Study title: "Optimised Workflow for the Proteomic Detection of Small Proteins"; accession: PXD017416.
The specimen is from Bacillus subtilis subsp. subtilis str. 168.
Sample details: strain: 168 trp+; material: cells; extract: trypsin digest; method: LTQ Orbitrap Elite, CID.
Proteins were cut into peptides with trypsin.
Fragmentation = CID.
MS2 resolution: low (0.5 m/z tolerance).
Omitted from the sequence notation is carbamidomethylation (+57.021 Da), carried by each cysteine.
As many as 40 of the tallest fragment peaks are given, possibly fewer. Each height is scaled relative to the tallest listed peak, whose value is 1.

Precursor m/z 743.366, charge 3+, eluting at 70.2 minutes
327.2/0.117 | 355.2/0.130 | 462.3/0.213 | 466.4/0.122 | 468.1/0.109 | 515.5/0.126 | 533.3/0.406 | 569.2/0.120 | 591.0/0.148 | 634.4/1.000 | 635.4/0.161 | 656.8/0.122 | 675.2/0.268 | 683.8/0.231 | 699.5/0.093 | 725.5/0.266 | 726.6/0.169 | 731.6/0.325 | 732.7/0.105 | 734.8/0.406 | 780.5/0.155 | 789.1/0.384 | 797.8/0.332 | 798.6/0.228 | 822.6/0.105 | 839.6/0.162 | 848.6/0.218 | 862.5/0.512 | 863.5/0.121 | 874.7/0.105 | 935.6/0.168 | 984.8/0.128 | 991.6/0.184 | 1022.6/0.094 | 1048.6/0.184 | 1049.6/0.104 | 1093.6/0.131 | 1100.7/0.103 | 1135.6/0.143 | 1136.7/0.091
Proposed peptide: LEHTINNLSASGEN[+0.9840]LTAAESR (0.95)
Modifications: deamidation on N14
Molecular formula: C91H150N28O37
Calculated mass: 2227.0717 Da
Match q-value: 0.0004
Residues the ladder does not order: L1-T4, I5-N7, N14-L15, A18-R21
Fragment matches: 462.3: y4, 533.3: y5, 591.0: b11 2+, 634.4: y6, 635.4: y6 M+1, 675.2: b13-H2O 2+, 683.8: b13 2+, 789.1: b15-H2O 2+, 797.8: b15 2+, 822.6: b7, 839.6: b16-H2O 2+, 848.6: b16 2+, 862.5: y8, 863.5: y8 M+1, 874.7: y17 2+, 935.6: b8, 991.6: y9, 1022.6: b9, 1048.6: y10, 1049.6: y10 M+1, 1093.6: b10, 1135.6: y11, 1136.7: y11 M+1